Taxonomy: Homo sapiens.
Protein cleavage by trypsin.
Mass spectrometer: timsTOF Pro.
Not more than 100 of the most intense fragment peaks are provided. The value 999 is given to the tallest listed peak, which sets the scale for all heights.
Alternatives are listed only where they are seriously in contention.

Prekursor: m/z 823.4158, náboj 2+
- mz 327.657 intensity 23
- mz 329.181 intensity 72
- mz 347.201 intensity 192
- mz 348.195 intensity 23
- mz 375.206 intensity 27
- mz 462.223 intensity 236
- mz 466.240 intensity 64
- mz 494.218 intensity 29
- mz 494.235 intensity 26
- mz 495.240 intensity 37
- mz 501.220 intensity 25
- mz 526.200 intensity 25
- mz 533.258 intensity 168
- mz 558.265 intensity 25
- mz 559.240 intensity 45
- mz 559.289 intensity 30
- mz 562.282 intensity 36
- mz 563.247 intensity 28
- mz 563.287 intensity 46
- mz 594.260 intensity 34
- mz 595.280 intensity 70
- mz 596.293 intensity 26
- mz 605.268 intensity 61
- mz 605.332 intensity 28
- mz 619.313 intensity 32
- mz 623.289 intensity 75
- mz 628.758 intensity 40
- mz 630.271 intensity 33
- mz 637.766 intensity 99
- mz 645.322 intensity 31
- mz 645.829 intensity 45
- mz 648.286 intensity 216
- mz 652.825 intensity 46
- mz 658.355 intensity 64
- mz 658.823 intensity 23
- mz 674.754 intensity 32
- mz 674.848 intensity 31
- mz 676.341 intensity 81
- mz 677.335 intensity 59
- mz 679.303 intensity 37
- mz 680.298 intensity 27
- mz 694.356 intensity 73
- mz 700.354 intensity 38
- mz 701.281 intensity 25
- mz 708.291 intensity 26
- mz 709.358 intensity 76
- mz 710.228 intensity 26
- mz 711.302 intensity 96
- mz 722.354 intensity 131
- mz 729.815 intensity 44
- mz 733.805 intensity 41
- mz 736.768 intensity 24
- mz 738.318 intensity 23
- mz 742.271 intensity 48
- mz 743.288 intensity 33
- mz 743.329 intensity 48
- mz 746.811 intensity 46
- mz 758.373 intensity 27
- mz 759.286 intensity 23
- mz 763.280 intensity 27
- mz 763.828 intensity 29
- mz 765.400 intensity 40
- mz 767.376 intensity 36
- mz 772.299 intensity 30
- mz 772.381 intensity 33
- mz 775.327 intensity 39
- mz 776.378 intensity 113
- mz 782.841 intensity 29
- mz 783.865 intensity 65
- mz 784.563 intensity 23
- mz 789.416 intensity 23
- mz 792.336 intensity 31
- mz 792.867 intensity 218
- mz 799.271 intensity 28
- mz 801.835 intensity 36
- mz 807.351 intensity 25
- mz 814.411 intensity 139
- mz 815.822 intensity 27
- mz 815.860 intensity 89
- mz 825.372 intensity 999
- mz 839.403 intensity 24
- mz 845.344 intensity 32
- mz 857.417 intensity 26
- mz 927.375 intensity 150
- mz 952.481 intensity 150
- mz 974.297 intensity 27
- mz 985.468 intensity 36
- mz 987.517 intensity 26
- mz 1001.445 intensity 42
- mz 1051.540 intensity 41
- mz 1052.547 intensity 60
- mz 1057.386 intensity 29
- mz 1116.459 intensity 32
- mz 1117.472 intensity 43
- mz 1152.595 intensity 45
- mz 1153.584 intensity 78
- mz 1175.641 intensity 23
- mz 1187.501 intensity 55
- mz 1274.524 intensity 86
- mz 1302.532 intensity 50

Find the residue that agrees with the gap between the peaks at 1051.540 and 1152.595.
The gap is 101.055, which matches threonine (T), residue mass 101.048.

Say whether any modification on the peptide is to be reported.
Modifications to report: none.

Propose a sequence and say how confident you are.
LDAGHTVYQVSQAEK
Match probability: 99%
Other possibilities: none in contention

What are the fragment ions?
562.28 y5; 789.42 y7; 952.48 y8; 1051.54 y9; 1152.60 y10; 645.32 y11^2; 709.36 y13^2; 494.24 b5; 595.28 b6; 694.36 b7; 857.42 b8; 985.47 b9; 329.18 y3-H2O; 772.38 y7-NH3; 700.35 y13-H2O^2; 676.34 b7-H2O; 839.40 b8-H2O; 1153.58 b11-H2O; 677.34 b13-NH3^2; 466.24 a5; 814.41 precursor-H2O^2; 645.83 y11^2+i

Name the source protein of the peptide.
von Willebrand factor A domain-containing protein 8 (VWA8, A3KMH1), residues 1590 to 1604.

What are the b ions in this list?
b5, b6, b7, b8 and b9.

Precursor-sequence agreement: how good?
The theoretical m/z is 823.4127, which gives an error of +3.8 ppm.

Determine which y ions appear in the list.
y5, y7, y8, y9, y10, y11 and y13.